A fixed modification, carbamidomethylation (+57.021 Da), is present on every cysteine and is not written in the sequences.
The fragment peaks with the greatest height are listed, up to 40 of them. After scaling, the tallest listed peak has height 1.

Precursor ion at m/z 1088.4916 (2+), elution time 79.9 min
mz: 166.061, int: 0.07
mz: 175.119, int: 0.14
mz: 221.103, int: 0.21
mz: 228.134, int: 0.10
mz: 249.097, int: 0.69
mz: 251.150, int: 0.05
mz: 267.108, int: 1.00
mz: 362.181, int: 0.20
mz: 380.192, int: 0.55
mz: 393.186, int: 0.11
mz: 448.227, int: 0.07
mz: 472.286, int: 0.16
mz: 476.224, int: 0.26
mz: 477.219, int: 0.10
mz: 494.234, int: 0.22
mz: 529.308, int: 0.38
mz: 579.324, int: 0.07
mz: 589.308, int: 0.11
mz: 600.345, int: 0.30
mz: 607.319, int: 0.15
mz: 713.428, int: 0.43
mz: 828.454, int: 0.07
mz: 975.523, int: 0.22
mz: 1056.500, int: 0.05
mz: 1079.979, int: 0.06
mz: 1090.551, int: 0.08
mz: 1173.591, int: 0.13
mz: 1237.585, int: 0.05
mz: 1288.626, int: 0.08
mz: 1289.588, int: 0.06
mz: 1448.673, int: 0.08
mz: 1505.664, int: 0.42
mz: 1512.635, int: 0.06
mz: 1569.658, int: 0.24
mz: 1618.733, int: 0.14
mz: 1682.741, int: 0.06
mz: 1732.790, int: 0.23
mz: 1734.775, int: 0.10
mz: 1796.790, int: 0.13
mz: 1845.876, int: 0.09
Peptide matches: {"EHINLGCDM[Oxidation]DFDIAGPSIR": "very strong"}
Molecular formula: C91H142N26O32S2
Monoisotopic mass: 2174.9725 Da
Precursor error: -1.8 ppm
Bond coverage: 14 of 18
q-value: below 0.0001
Species: Homo sapiens
Labelled peaks: y_1 at 175.119, y_4 at 472.286, y_5 at 529.308, y_6 at 600.345, y_7 at 713.428, y_8 at 828.454, y_9 at 975.523, y_10 at 1090.551, y_11 at 1237.585, y_13 at 1512.635, y_14 at 1569.658, y_15 at 1682.741, y_16 at 1796.790, b_2 at 267.108, b_3 at 380.192, b_4 at 494.234, b_5 at 607.319, y_11-64 at 1173.591, y_14-64 at 1505.664, y_16-64 at 1732.790, y_17-64 at 1845.876, b_2-18 at 249.097, b_3-18 at 362.181, b_4-18 at 476.224, b_5-18 at 589.308, a_5 at 579.324, precursor-17^2 at 1079.979, int(IN) at 228.134, int(HI) at 251.150

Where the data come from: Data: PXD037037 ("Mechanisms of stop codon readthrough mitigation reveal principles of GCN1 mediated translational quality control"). The study's record names Caenorhabditis elegans and Homo sapiens. The protease here was trypsin. Note that the data were acquired on Q Exactive HF with HCD fragmentation.